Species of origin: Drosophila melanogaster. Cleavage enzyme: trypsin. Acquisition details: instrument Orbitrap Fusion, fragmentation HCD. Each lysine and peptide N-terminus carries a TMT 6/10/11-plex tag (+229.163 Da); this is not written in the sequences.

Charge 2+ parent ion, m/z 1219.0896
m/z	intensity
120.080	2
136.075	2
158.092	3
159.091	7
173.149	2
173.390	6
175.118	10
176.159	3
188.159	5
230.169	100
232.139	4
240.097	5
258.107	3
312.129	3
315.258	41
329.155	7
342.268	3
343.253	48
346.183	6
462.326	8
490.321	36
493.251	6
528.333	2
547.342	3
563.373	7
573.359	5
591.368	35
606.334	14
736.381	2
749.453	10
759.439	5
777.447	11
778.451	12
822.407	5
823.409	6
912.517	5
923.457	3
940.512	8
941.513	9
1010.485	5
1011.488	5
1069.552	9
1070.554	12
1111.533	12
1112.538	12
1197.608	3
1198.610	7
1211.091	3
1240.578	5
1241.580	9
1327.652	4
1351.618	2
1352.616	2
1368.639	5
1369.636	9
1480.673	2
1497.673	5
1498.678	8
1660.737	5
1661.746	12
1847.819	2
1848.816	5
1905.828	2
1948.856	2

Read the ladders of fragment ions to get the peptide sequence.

The precursor is at m/z 1219.0896, its charge is 2+, and its neutral mass is 2436.165 Da.

The y ladder begins at 19.018 (water plus a proton) and is read from the C-terminus:
y1 175.118: +156.100 = R
y2 232.139: +57.021 = G
y3 346.183: +114.044 = N
y4 493.251: +147.068 = F
y5 606.334: +113.083 = L/I
y7 822.407: +216.073 = a gap (could be D + T, or E + S, in either order)
y8 923.457: +101.050 = T
y9 1010.485: +87.028 = S
y10 1111.533: +101.048 = T
y11 1240.578: +129.045 = E
y12 1368.639: +128.061 = Q
y13 1497.673: +129.034 = E
y14 1660.737: +163.064 = Y
Delta mass, final y ion to intact peptide (MH+): 776.43 = an unresolved gap

Stepping through the b ions from the N-terminus, beginning from a proton (1.007):
b1 343.253: +342.246 = L/I with the terminal +229.16
b2 490.321: +147.068 = F
b3 591.368: +101.047 = T
b4 777.447: +186.079 = W
b5 940.512: +163.065 = Y
b6 1069.552: +129.040 = E
b7 1197.608: +128.056 = Q

Result: LFTWYEQETST(216.073 Da)LFNGR, incomplete where a mass is shown. Read L as L or I.

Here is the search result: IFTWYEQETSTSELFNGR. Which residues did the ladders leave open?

Gap 216.073 -> SE (216.075)
Peptide mass: 2436.180 Da (calculated).

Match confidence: secure, 99%
Annotation: 175.118 -> y1+ | 232.139 -> y2+ | 346.183 -> y3+ | 493.251 -> y4+ | 606.334 -> y5+ | 822.407 -> y7+ | 923.457 -> y8+ | 1010.485 -> y9+ | 1111.533 -> y10+ | 1240.578 -> y11+ | 1368.639 -> y12+ | 1497.673 -> y13+ | 1660.737 -> y14+ | 343.253 -> b1+ | 490.321 -> b2+ | 591.368 -> b3+ | 777.447 -> b4+ | 940.512 -> b5+ | 1069.552 -> b6+ | 1197.608 -> b7+ | 158.092 -> y1-NH3+ | 329.155 -> y3-NH3+ | 1351.618 -> y12-NH3+ | 573.359 -> b3-H2O+ | 759.439 -> b4-H2O+ | 315.258 -> a1+ | 462.326 -> a2+ | 563.373 -> a3+ | 749.453 -> a4+ | 912.517 -> a5+ | 240.097 -> internal EQ-H2O | 258.107 -> internal EQ | 120.080 -> F immonium | 136.075 -> Y immonium | 159.091 -> W immonium | 230.169 -> cleaved tag | 941.513 -> b5+ iso1 | 1011.488 -> y9+ iso1 | 1112.538 -> y10+ iso1 | 1352.616 -> y12-NH3+ iso1 | 1369.636 -> y12+ iso1 | 1498.678 -> y13+ iso1